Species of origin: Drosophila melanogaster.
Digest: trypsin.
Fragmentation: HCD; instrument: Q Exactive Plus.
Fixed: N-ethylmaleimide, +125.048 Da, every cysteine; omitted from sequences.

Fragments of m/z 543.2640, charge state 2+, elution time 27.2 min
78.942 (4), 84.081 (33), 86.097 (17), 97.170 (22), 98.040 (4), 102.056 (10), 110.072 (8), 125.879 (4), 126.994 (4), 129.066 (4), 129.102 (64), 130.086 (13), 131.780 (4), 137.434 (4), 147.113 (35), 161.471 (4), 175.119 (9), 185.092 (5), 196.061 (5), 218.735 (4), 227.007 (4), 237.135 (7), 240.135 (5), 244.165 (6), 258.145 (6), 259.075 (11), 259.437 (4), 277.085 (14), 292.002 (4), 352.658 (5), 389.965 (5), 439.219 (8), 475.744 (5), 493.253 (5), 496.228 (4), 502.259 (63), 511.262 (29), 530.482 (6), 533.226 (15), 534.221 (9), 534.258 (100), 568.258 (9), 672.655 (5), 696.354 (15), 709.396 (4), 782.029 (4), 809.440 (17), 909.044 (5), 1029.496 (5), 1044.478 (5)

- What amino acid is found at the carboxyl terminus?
  Lysine, i.e. K.

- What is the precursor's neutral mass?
  By the relation M = (m/z − 1.00728) × 2, M is 1084.513 Da.

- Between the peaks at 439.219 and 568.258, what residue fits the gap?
  Difference 129.039, in line with glutamate (E) (residue mass 129.043).

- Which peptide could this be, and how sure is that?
  EM[Oxidation]IKEYEK
Probability correct: 99%
Other contenders: none close

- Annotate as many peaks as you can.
  147.113 y1, 439.219 y3, 568.258 y4, 696.354 y5, 809.440 y6, 277.085 b2, 129.102 y1-H2O, 130.086 y1-NH3, 258.145 y2-H2O, 259.075 b2-H2O, 102.056 a1, 511.262 precursor-CH4SO^2, 534.258 precursor-H2O^2, 84.081 imm. K-NH3, 86.097 imm. L/I

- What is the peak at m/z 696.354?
  The annotation at m/z 696.354 is y5, which stands for the last 5 residues (KEYEK), charge 1+.